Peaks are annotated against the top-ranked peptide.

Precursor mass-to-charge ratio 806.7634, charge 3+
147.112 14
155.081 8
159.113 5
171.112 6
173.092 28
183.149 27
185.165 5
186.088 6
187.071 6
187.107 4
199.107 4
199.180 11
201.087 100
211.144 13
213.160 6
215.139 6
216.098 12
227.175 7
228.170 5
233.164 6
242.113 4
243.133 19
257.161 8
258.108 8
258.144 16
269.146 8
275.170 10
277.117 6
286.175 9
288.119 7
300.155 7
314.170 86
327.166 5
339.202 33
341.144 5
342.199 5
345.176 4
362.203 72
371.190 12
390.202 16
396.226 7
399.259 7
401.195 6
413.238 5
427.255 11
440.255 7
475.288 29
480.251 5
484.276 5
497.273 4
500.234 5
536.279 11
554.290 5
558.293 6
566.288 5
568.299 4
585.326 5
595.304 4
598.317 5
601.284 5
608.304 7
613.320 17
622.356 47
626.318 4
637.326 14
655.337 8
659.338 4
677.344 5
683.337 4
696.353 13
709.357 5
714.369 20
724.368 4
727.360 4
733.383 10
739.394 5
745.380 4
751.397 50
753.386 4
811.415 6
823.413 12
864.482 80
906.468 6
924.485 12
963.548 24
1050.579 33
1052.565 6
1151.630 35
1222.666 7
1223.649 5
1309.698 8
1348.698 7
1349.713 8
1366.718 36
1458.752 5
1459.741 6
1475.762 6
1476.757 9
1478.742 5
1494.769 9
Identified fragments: y1 147.112 | int(SV-28) 159.113 | int(LG) 171.112 | a2 173.092 | int(PI-28) 183.149 | int(VL-28) 185.165 | int(QG) 186.088 | int(GE) 187.071 | int(SV) 187.107 | int(TP) 199.107 | int(LL-28) 199.180 | b2 201.087 | int(PI) 211.144 | int(VL) 213.160 | int(EL-28) 215.139 | int(SQ) 216.098 | int(LL) 227.175 | int(EL) 243.133 | y2-18 257.161 | y2-17 258.144 | y2 275.170 | int(EF) 277.117 | a3 286.175 | int(GET) 288.119 | int(LGE) 300.155 | b3 314.170 | int(PIQ) 339.202 | int(VLE) 342.199 | y3-17 345.176 | y3 362.203 | int(LEF) 390.202 | int(PIQG) 396.226 | a4 399.259 | int(ELLG) 413.238 | b4 427.255 | y4 475.288 | b5 484.276 | int(PIQGSA) 554.290 | a6 585.326 | b6-18 595.304 | b6 613.320 | y5 622.356 | b7-18 696.353 | b7 714.369 | y6-18 733.383 | y6 751.397 | b8 811.415 | y7 864.482 | y8 963.548 | y9 1050.579 | b10 1052.565 | y10 1151.630 | y11 1222.666 | y12 1309.698 | y13-18 1348.698 | y13-18 iso1 1349.713 | y13 1366.718 | y14-18 1476.757 | y14 1494.769
Putative peptide: AELLGETPIQGSATSVLEFLSQK
Confidence: near certain
Runners-up: none
Modified residues: none | Molecular formula: C107H176N26O37 | Calculated monoisotopic mass: 2417.2690 Da | Error: -0.2 ppm | Intensity explained: 81% | Bonds covered: 21 of 22 | Protein: G patch domain-containing protein 1 (GPATCH1, Q9BRR8) | Location: 419-441

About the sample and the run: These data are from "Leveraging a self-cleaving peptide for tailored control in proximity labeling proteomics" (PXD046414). The biological source of the sample is Homo sapiens. Conditions of this sample: material: cells; extract: streptavidin pull-down of biotinylated proteins. Cleaved with trypsin. Which instrument? Q Exactive HF. Multiply charged fragments may be listed at their singly charged m/z, since the data were charge-deconvoluted.